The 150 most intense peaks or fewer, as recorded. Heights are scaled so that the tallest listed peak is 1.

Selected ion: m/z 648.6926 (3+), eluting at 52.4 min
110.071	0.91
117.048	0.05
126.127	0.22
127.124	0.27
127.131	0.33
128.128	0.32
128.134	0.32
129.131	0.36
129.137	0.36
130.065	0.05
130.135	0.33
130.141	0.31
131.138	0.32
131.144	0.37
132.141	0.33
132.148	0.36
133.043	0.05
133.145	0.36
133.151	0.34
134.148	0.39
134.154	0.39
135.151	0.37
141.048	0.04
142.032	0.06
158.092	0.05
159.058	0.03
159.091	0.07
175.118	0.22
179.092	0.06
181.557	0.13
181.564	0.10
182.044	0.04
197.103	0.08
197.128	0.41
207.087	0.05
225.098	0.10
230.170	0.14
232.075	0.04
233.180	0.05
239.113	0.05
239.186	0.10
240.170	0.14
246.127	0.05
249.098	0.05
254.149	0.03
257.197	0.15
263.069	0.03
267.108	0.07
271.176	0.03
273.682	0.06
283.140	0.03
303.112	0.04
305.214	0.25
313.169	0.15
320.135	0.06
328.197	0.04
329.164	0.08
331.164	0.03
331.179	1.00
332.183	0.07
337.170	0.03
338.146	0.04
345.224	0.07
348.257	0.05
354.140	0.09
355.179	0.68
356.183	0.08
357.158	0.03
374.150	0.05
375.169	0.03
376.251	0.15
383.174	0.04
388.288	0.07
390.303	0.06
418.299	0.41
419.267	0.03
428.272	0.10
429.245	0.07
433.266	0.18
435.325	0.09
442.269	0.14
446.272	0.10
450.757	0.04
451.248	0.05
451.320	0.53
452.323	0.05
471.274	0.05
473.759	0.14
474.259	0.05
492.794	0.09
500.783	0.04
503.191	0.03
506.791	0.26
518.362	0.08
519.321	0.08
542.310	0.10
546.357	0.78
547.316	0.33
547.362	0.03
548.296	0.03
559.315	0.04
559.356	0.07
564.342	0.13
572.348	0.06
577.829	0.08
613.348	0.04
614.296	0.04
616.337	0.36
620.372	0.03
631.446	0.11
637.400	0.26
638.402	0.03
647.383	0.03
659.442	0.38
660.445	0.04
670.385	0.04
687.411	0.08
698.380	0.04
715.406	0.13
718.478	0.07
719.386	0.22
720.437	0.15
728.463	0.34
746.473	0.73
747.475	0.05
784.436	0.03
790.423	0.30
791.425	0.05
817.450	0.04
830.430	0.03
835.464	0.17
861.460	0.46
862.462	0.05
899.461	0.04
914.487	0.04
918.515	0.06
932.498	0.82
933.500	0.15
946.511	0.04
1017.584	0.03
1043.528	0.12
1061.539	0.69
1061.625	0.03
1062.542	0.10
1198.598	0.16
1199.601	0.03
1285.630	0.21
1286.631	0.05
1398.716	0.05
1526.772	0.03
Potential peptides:
1) [+304.2071]-LQISHEAAAC[+57.0215]ITGLR (prob. 0.99)
Calculated mass: 1943.0583 Da; Intensity explained: 67%; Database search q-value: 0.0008; Protein: ATP-dependent RNA helicase A (DHX9, Q08211); Protein positions: 1090-1104; Taxon: Homo sapiens
Peaks accounted for:
175.118 → y1
345.224 → y3
446.272 → y4
559.356 → y5
719.386 → y6
790.423 → y7
861.460 → y8
932.498 → y9
1061.539 → y10
1198.598 → y11
1285.630 → y12
1398.716 → y13
1526.772 → y14
418.299 → b1
546.357 → b2
659.442 → b3
746.473 → b4
442.269 → b5^2
506.791 → b6^2
542.310 → b7^2
577.829 → b8^2
613.348 → b9^2
158.092 → y1-17
271.176 → y2-17
328.197 → y3-17
429.245 → y4-17
914.487 → y9-18
1043.528 → y10-18
728.463 → b4-18
433.266 → b5-18^2
390.303 → a1
518.362 → a2
631.446 → a3
718.478 → a4
197.103 → internal SH-28
207.087 → internal SH-18
225.098 → internal SH
232.075 → internal AC[+57.0215]
239.113 → internal HE-28
249.098 → internal HE-18
267.108 → internal HE
303.112 → internal AAC[+57.0215]
320.135 → internal HEA-18
338.146 → internal HEA
354.140 → internal SHE
357.158 → internal C[+57.0215]IT-18
374.150 → internal AAAC[+57.0215]
375.169 → internal C[+57.0215]IT
110.071 → immonium H
133.043 → immonium C(cam)
305.214 → cleaved tag
126.127 → reporter ion
127.124 → reporter ion
127.131 → reporter ion
128.128 → reporter ion
128.134 → reporter ion
129.131 → reporter ion
129.137 → reporter ion
130.135 → reporter ion
130.141 → reporter ion
131.138 → reporter ion
131.144 → reporter ion
132.141 → reporter ion
132.148 → reporter ion
133.145 → reporter ion
133.151 → reporter ion
134.148 → reporter ion
134.154 → reporter ion
135.151 → reporter ion
547.362 → b2 M+1
660.445 → b3 M+1
747.475 → b4 M+1
791.425 → y7 M+1
862.462 → y8 M+1
933.500 → y9 M+1
1062.542 → y10 M+1
1199.601 → y11 M+1
1286.631 → y12 M+1

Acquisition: This one is from Homo sapiens. HEK293T lysate (10–20 µg) treated with compounds (50 µM, 1 h), DBIA probe labelling, SP3 one-pot digestion (Lys-C/trypsin), TMT 18-plex labelling, streptavidin enrichment of probe-labelled cysteine peptides, fractionation, Orbitrap Eclipse LC-MS/MS. Sample details: strain: HEK293T; material: cell lysate; extract: DBIA-labelled cysteine peptides, streptavidin enrichment. The sample was digested using trypsin. The fragmentation method was HCD, and the measurements were made on Orbitrap Eclipse.